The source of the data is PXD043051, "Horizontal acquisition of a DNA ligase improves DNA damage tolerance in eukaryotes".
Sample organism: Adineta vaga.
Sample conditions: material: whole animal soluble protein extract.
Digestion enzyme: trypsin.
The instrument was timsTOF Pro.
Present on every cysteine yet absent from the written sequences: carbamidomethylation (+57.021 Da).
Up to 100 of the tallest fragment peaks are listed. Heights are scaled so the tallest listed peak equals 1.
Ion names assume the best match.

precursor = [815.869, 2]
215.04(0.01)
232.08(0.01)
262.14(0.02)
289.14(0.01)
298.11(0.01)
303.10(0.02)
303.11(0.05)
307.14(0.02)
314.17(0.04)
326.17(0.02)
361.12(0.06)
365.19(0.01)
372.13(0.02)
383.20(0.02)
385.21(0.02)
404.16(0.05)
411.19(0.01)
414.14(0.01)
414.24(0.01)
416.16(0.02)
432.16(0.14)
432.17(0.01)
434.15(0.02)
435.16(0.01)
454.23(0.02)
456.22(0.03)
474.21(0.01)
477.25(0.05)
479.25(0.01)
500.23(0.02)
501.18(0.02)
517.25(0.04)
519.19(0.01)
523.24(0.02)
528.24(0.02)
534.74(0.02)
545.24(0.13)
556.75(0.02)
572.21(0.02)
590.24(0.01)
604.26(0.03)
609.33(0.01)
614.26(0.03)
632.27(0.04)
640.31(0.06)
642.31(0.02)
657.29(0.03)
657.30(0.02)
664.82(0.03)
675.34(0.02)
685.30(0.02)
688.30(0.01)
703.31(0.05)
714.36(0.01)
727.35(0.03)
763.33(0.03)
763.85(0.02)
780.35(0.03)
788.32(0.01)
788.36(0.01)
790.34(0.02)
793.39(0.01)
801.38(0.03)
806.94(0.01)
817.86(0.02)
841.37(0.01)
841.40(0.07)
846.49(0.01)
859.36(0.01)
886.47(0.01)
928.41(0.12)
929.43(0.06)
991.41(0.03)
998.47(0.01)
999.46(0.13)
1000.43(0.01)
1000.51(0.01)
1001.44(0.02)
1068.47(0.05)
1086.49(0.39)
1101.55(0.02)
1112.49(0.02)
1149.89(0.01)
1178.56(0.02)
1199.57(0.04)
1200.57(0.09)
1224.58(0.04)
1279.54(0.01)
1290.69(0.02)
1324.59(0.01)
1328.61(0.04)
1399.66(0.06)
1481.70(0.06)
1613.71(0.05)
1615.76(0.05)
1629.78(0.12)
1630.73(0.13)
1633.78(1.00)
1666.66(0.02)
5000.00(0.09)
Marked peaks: 1086.49: y10, 432.16: b4, 1630.73: parent, 545.24: b5, 999.46: y9, 928.41: y8, 841.40: y7, 640.31: y5, 361.12: int(CAE), 1399.66: y13, 1068.47: y10-H2O, 703.31: b7, 303.11: b3, 477.25: y4, 404.16: a4, 1199.57: y11, 314.17: int(AEL), 1328.61: y12, 632.27: b6, 727.35: y6, 664.82: y12²⁺, 991.41: b10, 614.26: b6-H2O, 780.35: y14²⁺, 307.14: y2, 790.34: b8, 685.30: b7-H2O, 500.23: y9²⁺, 534.74: y10-H2O²⁺, 1324.59: b13, 232.08: b2, 414.14: b4-H2O, 289.14: y2-H2O
First choice: ACAELSASNSYGICK
Chance of being right: 0.99
Chemical formula: C66H107N19O25S2; Calculated mass: 1629.7127 Da; Precursor neutral mass: 1629.723 Da